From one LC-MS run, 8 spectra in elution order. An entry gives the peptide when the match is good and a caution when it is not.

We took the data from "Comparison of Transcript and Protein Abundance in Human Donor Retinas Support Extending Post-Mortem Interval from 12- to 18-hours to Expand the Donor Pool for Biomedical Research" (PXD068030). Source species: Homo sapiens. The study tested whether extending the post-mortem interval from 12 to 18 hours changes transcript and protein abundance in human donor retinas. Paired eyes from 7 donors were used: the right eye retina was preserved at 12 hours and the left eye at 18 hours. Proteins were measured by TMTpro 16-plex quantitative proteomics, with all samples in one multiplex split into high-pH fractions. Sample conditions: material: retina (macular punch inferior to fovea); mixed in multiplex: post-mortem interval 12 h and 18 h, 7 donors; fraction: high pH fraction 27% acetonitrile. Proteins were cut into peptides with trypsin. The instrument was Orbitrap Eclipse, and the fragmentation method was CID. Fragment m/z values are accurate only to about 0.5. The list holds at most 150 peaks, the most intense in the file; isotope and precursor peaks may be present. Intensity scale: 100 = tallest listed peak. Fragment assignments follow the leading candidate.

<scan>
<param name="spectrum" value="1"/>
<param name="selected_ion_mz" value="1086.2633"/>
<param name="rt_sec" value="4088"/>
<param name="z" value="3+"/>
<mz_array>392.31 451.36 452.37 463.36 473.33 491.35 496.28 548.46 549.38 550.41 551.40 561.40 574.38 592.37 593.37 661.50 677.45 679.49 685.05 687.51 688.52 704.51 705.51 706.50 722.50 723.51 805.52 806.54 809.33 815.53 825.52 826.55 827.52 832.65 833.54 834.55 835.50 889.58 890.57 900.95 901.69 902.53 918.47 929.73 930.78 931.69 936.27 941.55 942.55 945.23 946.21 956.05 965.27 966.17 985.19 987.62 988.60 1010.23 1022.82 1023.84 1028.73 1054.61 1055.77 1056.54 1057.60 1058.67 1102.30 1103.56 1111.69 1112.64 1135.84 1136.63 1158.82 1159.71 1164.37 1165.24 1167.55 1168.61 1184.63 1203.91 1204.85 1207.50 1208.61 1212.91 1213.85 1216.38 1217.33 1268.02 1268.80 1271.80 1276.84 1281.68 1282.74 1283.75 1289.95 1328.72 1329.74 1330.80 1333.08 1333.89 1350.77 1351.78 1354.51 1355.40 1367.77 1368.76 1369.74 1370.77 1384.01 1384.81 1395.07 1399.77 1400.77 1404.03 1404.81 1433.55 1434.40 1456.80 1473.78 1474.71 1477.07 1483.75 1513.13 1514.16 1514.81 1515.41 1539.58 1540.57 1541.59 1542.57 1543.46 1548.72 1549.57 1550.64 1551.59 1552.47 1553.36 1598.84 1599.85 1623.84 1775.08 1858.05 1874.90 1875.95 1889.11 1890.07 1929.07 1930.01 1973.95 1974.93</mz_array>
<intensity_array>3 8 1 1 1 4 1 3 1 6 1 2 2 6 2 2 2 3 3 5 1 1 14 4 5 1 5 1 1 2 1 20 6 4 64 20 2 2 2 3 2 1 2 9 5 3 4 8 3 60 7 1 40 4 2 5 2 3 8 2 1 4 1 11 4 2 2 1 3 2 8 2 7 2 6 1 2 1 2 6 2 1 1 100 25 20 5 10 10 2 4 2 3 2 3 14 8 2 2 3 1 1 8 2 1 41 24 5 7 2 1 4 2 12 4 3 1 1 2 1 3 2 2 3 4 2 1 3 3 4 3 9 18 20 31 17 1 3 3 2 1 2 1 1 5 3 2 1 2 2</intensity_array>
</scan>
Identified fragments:
| m/z | ion |
|---|---|
| 392.31 | b1 |
| 451.36 | y1 |
| 452.37 | y1 isotope |
| 491.35 | b2 |
| 550.41 | y2 |
| 551.40 | y2 isotope |
| 592.37 | b3 |
| 593.37 | b3 isotope |
| 677.45 | a4 |
| 679.49 | y3 |
| 685.05 | y9 2+ |
| 687.51 | b4-H2O |
| 688.52 | b4-H2O isotope |
| 705.51 | b4 |
| 706.50 | b4 isotope |
| 805.52 | a5 |
| 826.55 | y4 |
| 827.52 | y4 isotope |
| 833.54 | b5 |
| 834.55 | b5 isotope |
| 929.73 | y11 2+ |
| 941.55 | y5 |
| 942.55 | y5 isotope |
| 945.23 | b13 2+ |
| 965.27 | y12 2+ |
| 987.62 | b7 |
| 988.60 | b7 isotope |
| 1022.82 | y13 2+ |
| 1054.61 | y6 |
| 1055.77 | y6 isotope |
| 1111.69 | y7 |
| 1112.64 | y7 isotope |
| 1135.84 | y15 2+ |
| 1158.82 | b17 2+ |
| 1164.37 | y16 2+ |
| 1212.91 | y17 2+ |
| 1216.38 | b18 2+ |
| 1268.02 | y18-H2O 2+ or y18-NH3 2+ |
| 1276.84 | y18 2+ |
| 1289.95 | b19 2+ |
| 1328.72 | b10 |
| 1329.74 | b10 isotope |
| 1354.51 | b20 2+ |
| 1368.76 | y9 |
| 1369.74 | y9 isotope |
| 1384.01 | y20 2+ |
| 1399.77 | b11 |
| 1400.77 | b11 isotope |
| 1404.03 | b21 2+ |
| 1433.55 | y21 2+ |
| 1889.11 | b13 |
| 1890.07 | b13 isotope |
| 1929.07 | y12 |
| 1930.01 | y12 isotope |
Best hit: (+304.21)-SVTLQPGPEDAGK(+304.21)PC(+57.02)GIDFEVK(+304.21) (99%)
Elemental formula: C126[13C]21H237N29[15N]6O44S

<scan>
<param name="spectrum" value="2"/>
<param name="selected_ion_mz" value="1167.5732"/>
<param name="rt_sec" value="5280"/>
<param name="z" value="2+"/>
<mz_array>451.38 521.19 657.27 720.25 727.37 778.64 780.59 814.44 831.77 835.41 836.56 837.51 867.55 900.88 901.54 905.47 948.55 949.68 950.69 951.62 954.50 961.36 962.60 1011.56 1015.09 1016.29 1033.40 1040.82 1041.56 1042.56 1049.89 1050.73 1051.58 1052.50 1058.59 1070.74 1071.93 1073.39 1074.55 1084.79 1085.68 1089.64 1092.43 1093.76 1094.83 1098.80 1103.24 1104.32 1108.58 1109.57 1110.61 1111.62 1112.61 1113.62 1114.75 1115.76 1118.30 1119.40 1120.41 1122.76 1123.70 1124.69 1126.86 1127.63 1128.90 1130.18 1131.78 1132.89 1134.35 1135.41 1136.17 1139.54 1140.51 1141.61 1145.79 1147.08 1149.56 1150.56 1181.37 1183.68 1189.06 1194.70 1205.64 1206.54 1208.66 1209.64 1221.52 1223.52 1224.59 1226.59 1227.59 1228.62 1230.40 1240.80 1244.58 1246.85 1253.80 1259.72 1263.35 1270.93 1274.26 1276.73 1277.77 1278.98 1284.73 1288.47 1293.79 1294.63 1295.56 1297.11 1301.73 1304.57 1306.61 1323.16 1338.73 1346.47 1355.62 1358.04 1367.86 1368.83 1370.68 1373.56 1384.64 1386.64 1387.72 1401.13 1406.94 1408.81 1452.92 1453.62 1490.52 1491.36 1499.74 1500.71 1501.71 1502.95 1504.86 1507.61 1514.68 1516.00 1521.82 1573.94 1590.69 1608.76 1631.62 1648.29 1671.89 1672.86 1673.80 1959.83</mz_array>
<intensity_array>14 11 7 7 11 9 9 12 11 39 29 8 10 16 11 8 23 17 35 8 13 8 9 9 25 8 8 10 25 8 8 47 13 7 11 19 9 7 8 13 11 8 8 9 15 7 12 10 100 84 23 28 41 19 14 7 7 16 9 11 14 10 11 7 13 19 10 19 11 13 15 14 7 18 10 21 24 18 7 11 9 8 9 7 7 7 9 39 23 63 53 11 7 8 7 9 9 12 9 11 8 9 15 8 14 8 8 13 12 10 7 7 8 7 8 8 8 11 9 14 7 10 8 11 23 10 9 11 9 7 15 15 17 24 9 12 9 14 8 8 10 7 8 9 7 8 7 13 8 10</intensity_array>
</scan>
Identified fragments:
| m/z | ion |
|---|---|
| 720.25 | b4 |
| 727.37 | y6 |
| 814.44 | y7 |
| 835.41 | b5 |
| 948.55 | b6 |
| 949.68 | b6 isotope |
| 961.36 | y8 |
| 1108.58 | y9 |
| 1109.57 | y9 isotope |
| 1111.62 | b7 |
| 1208.66 | b8-H2O |
| 1209.64 | b8-NH3 |
| 1223.52 | y10 |
| 1224.59 | y10 isotope |
| 1226.59 | b8 |
| 1227.59 | b8 isotope |
| 1355.62 | b9-H2O |
| 1373.56 | b9 |
| 1386.64 | y11 |
| 1499.74 | y12 |
| 1590.69 | b11-NH3 |
Best hit: (+304.21)-ATENDIYN(+0.98)FFSPLNPMR (85%)
Elemental formula: C99[13C]7H157N23[15N]2O32S

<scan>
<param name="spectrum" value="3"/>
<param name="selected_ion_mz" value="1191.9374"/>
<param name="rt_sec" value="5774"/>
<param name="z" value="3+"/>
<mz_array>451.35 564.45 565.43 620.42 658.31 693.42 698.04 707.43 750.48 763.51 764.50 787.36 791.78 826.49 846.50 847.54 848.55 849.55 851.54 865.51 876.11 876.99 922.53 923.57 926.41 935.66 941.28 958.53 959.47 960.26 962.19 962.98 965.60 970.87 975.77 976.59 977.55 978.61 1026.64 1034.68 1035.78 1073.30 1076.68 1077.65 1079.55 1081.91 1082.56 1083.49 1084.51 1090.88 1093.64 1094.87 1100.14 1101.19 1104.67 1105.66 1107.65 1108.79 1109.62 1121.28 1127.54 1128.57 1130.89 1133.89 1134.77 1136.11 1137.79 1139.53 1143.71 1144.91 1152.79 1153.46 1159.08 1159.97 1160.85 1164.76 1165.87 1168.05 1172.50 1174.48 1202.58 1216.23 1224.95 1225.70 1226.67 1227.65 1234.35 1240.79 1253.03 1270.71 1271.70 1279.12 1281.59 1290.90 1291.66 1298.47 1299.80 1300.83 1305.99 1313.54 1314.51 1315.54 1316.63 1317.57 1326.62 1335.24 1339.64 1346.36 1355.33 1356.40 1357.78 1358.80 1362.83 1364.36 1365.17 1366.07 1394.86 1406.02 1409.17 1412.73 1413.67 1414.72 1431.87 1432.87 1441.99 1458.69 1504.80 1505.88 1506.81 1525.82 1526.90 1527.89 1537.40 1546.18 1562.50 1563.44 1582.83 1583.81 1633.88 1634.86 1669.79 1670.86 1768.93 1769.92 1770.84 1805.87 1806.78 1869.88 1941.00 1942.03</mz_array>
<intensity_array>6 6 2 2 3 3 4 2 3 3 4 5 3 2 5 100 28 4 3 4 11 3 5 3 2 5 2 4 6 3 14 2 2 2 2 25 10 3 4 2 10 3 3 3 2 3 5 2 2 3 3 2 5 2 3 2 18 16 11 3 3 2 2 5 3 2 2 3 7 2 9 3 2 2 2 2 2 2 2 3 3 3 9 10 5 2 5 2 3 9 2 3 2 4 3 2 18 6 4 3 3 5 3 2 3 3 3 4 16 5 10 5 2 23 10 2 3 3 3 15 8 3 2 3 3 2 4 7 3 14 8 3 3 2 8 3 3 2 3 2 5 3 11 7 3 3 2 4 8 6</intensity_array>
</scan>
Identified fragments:
| m/z | ion |
|---|---|
| 451.35 | y1 |
| 564.45 | y2 |
| 565.43 | y2 isotope |
| 620.42 | b3 |
| 693.42 | y3 |
| 707.43 | b4 |
| 750.48 | y4 |
| 764.50 | b5 |
| 847.54 | y5 |
| 848.55 | y5 isotope |
| 851.54 | b6 |
| 876.11 | b16-H2O 2+ |
| 922.53 | b7 |
| 923.57 | b7 isotope |
| 958.53 | y6-H2O |
| 962.19 | b18-H2O 2+ |
| 976.59 | y6 |
| 977.55 | y6 isotope |
| 1035.78 | b19 2+ |
| 1082.56 | b8 |
| 1083.49 | b8 isotope |
| 1107.65 | y7 |
| 1108.79 | y7 isotope |
| 1139.53 | b9 |
| 1152.79 | b21 2+ |
| 1270.71 | y8 |
| 1271.70 | y8 isotope |
| 1299.80 | b23 2+ |
| 1355.33 | b24-H2O 2+ |
| 1357.78 | y9 |
| 1358.80 | y9 isotope |
| 1364.36 | b24 2+ |
| 1412.73 | b12 |
| 1413.67 | b12 isotope |
| 1504.80 | y10 |
| 1525.82 | b13 |
| 1526.90 | b13 isotope |
| 1582.83 | b14 |
| 1583.81 | b14 isotope |
| 1633.88 | y11 |
| 1634.86 | y11 isotope |
| 1669.79 | b15 |
| 1670.86 | b15 isotope |
| 1768.93 | b16 |
| 1769.92 | b16 isotope |
| 1805.87 | y13 |
| 1806.78 | y13 isotope |
| 1941.00 | b18 |
| 1942.03 | b18 isotope |
Best hit: (+304.21)-TLTSGSAC(+57.02)GSSVLGSVTAEFSYMEPGELK(+304.21) (99%)
Elemental formula: C142[13C]14H251N33[15N]4O53S2

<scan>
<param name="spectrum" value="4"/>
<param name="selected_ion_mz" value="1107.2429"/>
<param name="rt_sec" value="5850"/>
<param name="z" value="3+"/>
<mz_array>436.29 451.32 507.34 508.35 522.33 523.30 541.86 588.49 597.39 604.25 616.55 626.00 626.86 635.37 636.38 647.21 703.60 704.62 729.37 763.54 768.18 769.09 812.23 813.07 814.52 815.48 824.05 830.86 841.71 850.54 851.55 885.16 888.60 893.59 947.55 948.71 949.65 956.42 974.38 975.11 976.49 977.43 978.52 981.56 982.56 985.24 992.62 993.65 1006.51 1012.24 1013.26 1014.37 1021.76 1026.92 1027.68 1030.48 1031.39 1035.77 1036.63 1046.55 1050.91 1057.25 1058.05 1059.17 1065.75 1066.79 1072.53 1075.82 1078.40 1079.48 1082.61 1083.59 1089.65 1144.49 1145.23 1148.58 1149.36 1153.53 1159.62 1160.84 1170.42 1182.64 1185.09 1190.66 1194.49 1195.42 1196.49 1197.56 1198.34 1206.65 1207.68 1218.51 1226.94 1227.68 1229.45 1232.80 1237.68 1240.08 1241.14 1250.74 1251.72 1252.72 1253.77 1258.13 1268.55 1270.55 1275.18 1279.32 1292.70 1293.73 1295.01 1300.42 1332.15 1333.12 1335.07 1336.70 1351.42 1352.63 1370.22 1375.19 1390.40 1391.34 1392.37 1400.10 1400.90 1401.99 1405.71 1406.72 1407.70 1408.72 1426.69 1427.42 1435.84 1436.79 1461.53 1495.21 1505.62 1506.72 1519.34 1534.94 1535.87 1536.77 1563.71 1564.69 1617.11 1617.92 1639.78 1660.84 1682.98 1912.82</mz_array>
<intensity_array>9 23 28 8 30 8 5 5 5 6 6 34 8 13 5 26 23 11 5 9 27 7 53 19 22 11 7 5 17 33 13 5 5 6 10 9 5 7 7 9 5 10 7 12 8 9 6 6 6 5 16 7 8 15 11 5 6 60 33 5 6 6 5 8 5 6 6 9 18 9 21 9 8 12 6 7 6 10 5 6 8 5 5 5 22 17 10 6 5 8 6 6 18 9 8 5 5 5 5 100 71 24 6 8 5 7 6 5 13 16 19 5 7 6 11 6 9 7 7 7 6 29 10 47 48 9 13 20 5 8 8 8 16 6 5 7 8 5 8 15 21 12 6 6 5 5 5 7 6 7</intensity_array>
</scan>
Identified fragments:
| m/z | ion |
|---|---|
| 436.29 | b1 |
| 451.32 | y1 |
| 507.34 | b2 |
| 508.35 | b2 isotope |
| 522.33 | y2 |
| 523.30 | y2 isotope |
| 541.86 | y7 2+ |
| 626.00 | y9 2+ |
| 635.37 | y3 |
| 636.38 | y3 isotope |
| 763.54 | y4 |
| 814.52 | b5 |
| 815.48 | b5 isotope |
| 841.71 | b12 2+ |
| 850.54 | y5 |
| 851.55 | y5 isotope |
| 893.59 | y14 2+ |
| 947.55 | b14-H2O 2+ |
| 977.43 | b6 |
| 978.52 | b6 isotope |
| 981.56 | y6 |
| 982.56 | y6 isotope |
| 985.24 | b15 2+ |
| 1035.77 | b16 2+ |
| 1082.61 | y7 |
| 1083.59 | y7 isotope |
| 1153.53 | y8 |
| 1170.42 | b19 2+ |
| 1232.80 | y9-H2O |
| 1250.74 | y9 |
| 1251.72 | y9 isotope |
| 1292.70 | b9 |
| 1400.10 | b23 2+ |
| 1405.71 | b10 |
| 1408.72 | y11 |
| 1534.94 | b11 |
Best hit: (+304.21)-MAPPIYTDVLEFDDGTPATMSQIAK(+304.21) (99%)
Elemental formula: C136[13C]14H237N29[15N]4O46S2

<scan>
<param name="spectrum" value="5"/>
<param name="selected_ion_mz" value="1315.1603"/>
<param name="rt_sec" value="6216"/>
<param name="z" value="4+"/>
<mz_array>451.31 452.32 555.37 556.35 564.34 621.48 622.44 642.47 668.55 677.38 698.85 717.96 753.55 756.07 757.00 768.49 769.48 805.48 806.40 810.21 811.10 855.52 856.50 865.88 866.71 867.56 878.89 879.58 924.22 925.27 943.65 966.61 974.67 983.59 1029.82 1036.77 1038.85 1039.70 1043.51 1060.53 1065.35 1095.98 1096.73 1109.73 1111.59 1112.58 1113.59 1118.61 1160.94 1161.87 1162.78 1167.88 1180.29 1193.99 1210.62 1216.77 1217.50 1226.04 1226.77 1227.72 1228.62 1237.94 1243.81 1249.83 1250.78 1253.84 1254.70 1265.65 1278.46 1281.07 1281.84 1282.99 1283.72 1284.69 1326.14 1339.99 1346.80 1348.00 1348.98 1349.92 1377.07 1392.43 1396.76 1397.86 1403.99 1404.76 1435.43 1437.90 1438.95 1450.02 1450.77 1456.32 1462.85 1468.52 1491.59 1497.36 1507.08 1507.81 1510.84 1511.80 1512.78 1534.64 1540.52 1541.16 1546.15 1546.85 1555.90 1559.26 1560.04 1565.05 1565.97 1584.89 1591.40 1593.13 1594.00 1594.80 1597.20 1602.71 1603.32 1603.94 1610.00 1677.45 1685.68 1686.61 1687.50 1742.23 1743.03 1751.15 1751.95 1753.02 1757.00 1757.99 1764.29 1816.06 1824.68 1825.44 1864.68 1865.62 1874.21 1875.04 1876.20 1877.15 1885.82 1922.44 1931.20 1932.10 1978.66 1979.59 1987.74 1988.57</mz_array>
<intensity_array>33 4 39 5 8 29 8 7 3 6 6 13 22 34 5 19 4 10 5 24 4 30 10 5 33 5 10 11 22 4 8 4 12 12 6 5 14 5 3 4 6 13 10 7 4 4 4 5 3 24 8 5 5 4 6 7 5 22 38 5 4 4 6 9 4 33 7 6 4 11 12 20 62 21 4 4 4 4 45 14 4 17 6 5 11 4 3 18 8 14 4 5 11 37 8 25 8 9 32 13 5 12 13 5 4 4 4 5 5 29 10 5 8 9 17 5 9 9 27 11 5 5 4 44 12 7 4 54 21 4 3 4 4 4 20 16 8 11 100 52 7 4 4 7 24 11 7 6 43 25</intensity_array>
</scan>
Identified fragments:
| m/z | ion |
|---|---|
| 451.31 | y1 |
| 452.32 | y1 isotope |
| 555.37 | b5 2+ |
| 564.34 | b3 or y2 |
| 621.48 | y3 |
| 622.44 | y3 isotope |
| 677.38 | b4 |
| 717.96 | b8 2+ |
| 753.55 | b9 2+ |
| 756.07 | y11 2+ |
| 768.49 | y4 |
| 769.48 | y4 isotope |
| 805.48 | y12 2+ |
| 810.21 | b10 2+ |
| 855.52 | y5 |
| 856.50 | y5 isotope |
| 866.71 | b11 2+ |
| 924.22 | b12 2+ |
| 943.65 | y14 2+ |
| 966.61 | y6-NH3 |
| 974.67 | b13 2+ |
| 983.59 | y6 |
| 1038.85 | b14 2+ |
| 1109.73 | b5 |
| 1111.59 | y7 |
| 1112.58 | y7 isotope |
| 1161.87 | b16 2+ |
| 1226.77 | y8 |
| 1227.72 | y8 isotope |
| 1281.07 | y20 2+ |
| 1283.72 | y9 |
| 1284.69 | y9 isotope |
| 1346.80 | y21 2+ |
| 1348.98 | b19 2+ |
| 1392.43 | b20 2+ |
| 1396.76 | y10 |
| 1397.86 | y10 isotope |
| 1403.99 | y22 2+ |
| 1450.02 | b21 2+ |
| 1468.52 | y23 2+ |
| 1510.84 | y11 |
| 1511.80 | y11 isotope |
| 1565.05 | b23 2+ |
| 1591.40 | y25 2+ |
| 1610.00 | y12 |
| 1686.61 | b25 2+ |
| 1751.15 | b26 2+ |
| 1757.00 | y13 |
| 1757.99 | y13 isotope |
| 1824.68 | b27 2+ |
| 1874.21 | b28 2+ |
| 1931.20 | b13-NH3 or b29 2+ |
| 1987.74 | b30 2+ |
Best hit: (+304.21)-TASIK(+304.21)PEVALLDTQDMENMSDDDGWEFVNLGDQQSFGIK(+304.21) isolated at M+1 (80%) / (+304.21)-TASIK(+304.21)PEVALLDTQDMEN(+0.98)MSDDDGWEFVNLGDQQSFGIK(+304.21) (5%)
A deamidated peptide is hard to tell from a heavier isotope of the unmodified one.

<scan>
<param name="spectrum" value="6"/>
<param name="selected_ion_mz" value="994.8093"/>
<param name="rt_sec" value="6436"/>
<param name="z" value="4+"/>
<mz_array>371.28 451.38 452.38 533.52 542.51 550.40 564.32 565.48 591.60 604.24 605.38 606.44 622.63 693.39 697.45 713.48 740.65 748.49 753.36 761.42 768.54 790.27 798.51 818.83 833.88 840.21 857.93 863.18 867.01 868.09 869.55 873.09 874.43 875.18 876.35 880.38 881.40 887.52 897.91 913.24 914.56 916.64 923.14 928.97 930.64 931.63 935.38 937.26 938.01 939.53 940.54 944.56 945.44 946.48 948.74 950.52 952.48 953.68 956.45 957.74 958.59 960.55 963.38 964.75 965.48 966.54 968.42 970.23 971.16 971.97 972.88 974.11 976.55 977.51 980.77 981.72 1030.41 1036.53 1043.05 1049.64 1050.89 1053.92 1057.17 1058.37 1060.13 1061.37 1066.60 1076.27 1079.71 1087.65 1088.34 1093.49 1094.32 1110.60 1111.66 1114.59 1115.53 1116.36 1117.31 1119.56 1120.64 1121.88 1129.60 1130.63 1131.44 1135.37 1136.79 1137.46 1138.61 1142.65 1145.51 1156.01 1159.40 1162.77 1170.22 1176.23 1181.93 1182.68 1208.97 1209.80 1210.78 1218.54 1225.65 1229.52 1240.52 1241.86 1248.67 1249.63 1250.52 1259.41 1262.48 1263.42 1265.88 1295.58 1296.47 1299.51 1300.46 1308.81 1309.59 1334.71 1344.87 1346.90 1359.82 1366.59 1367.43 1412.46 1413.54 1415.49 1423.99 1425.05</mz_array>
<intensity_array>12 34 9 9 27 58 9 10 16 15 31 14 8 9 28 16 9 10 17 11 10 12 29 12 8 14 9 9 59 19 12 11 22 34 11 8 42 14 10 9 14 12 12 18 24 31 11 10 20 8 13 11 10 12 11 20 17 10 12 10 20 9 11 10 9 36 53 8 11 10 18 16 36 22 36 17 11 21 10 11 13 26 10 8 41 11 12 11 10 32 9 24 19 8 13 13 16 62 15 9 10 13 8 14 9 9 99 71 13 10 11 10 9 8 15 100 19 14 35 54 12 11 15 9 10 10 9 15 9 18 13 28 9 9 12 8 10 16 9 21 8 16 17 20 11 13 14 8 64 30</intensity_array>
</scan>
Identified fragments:
| m/z | ion |
|---|---|
| 451.38 | y1 |
| 452.38 | y1 isotope |
| 550.40 | y2 |
| 622.63 | y8 2+ |
| 697.45 | y3 |
| 798.51 | y4 |
| 869.55 | y5 |
| 887.52 | b5 |
| 968.42 | y21 3+ |
| 1066.60 | b14 2+ |
| 1114.59 | y18 2+ |
| 1116.36 | b15 2+ |
| 1129.60 | y7 |
| 1208.97 | b17 2+ |
| 1259.41 | b18 2+ |
| 1308.81 | b19 2+ |
| 1359.82 | y9 |
| 1423.99 | b21 2+ |
Best hit: (+304.21)-NIILEEGK(+304.21)EILVGDVGQTVDDPYATFVK(+304.21) isolated at M+1 (90%)
Elemental formula: C162[13C]21H295N35[15N]6O55

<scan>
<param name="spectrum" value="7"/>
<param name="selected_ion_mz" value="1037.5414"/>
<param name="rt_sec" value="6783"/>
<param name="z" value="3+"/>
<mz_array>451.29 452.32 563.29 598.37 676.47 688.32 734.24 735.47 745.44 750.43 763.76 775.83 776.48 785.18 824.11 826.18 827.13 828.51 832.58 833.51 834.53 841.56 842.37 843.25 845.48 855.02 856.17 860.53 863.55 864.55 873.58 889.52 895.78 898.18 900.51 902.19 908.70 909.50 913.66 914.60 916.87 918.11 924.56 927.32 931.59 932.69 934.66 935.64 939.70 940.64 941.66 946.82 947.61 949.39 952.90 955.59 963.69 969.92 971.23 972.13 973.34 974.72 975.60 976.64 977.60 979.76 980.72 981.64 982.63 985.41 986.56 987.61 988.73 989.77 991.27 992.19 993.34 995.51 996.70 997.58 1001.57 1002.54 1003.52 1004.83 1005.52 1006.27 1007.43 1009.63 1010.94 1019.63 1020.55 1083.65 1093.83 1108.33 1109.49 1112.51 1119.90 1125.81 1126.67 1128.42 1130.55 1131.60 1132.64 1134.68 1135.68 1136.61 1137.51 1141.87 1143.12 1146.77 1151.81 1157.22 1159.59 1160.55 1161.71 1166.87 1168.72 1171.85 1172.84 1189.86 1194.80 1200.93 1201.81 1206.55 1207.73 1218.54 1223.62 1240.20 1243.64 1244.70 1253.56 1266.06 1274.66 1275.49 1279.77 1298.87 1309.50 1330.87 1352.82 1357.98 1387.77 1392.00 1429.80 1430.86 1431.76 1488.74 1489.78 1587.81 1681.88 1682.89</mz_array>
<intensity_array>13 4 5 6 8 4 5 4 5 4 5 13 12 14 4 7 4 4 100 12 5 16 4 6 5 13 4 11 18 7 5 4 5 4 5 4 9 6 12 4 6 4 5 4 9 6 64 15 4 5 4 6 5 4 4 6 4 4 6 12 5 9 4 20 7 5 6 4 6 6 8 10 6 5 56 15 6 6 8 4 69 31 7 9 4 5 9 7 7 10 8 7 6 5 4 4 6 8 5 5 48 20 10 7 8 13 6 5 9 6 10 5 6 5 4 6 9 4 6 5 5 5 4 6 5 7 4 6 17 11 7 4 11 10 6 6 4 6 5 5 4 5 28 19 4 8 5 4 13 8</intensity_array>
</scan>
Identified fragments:
| m/z | ion |
|---|---|
| 563.29 | y5 |
| 676.47 | y6 |
| 750.43 | b5 |
| 785.18 | b12 2+ |
| 832.58 | b13-H2O 2+ |
| 841.56 | b13 2+ |
| 845.48 | b6-H2O |
| 863.55 | b6 |
| 864.55 | b6 isotope |
| 934.66 | b14 2+ |
| 976.64 | b7 |
| 977.60 | b7 isotope |
| 991.27 | b15 2+ |
| 1001.57 | y9 |
| 1002.54 | y9 isotope |
| 1130.55 | y10 |
| 1131.60 | y10 isotope |
| 1136.61 | b8 |
| 1137.51 | b8 isotope |
| 1168.72 | b18 2+ |
| 1223.62 | b9 |
| 1243.64 | y11 |
| 1244.70 | y11 isotope |
| 1274.66 | b20 2+ |
| 1429.80 | y12 |
| 1430.86 | y12 isotope |
| 1681.88 | b13 |
| 1682.89 | b13 isotope |
Best hit: (+304.21)-TTATAILC(+57.02)SDETIWLEPEVLFSGPR (90%)
Elemental formula: C133[13C]7H221N31[15N]2O44S

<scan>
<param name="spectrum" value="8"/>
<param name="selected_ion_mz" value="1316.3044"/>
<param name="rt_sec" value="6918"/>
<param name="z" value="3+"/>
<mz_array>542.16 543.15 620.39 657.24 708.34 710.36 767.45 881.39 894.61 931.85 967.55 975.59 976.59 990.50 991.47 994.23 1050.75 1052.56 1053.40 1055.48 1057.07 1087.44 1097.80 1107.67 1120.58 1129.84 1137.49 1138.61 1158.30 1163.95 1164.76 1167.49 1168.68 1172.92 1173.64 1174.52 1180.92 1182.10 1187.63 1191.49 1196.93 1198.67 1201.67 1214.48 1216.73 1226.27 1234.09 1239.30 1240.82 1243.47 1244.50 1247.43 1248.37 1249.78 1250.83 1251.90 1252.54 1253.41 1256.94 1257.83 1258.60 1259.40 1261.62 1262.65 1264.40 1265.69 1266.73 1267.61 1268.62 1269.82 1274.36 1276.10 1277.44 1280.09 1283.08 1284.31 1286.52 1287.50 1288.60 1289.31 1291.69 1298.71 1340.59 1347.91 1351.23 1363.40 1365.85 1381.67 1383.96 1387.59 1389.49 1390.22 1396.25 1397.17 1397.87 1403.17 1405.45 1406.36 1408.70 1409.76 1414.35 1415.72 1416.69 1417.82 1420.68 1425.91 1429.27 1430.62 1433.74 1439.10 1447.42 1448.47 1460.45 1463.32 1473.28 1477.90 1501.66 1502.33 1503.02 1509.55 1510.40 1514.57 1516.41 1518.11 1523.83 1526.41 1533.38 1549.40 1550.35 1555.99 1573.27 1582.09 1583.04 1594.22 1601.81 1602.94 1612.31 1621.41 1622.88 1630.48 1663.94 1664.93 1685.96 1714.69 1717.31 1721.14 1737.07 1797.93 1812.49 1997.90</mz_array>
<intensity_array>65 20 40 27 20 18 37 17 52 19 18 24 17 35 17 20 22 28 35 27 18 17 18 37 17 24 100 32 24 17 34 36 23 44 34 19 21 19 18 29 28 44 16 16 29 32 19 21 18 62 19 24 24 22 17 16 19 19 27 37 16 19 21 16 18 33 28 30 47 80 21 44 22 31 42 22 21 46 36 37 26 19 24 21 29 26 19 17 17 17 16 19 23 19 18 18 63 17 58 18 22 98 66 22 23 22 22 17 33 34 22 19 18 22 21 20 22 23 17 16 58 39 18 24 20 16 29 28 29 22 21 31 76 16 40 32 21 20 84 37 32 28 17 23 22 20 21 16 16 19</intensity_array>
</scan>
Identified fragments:
| m/z | ion |
|---|---|
| 620.39 | b3 |
| 710.36 | y4 |
| 767.45 | y5 |
| 990.50 | b7 |
| 991.47 | b7 isotope |
| 1052.56 | y8 |
| 1107.67 | b18-H2O 2+ |
| 1137.49 | b8 |
| 1138.61 | b8 isotope |
| 1167.49 | y9 |
| 1168.68 | y9 isotope |
| 1172.92 | b19 2+ |
| 1216.73 | b20 2+ |
| 1252.54 | b9 |
| 1253.41 | b9 isotope |
| 1268.62 | y10 |
| 1269.82 | y21 2+ |
| 1347.91 | y23 2+ |
| 1390.22 | b23 2+ |
| 1405.45 | y24 2+ |
| 1408.70 | b11 |
| 1409.76 | b11 isotope |
| 1415.72 | y11 |
| 1416.69 | y11 isotope |
| 1514.57 | y26 2+ |
| 1601.81 | y13 |
| 1602.94 | y13 isotope |
| 1663.94 | y29 2+ |
| 1997.90 | b16 |
Best hit: (+304.21)-SLDPSDAFN(+0.98)GVDC(+57.02)NSLSFLSVFTDGDLGDSGK(+304.21) isolated at M+1 (70%) / (+304.21)-SLDPSDAFNGVDC(+57.02)NSLSFLSVFTDGDLGDSGK(+304.21) isolated at M+2 (10%) / (+304.21)-SLDPSDAFNGVDC(+57.02)N(+0.98)SLSFLSVFTDGDLGDSGK(+304.21) isolated at M+1 (5%)
A deamidated peptide is hard to tell from a heavier isotope of the unmodified one.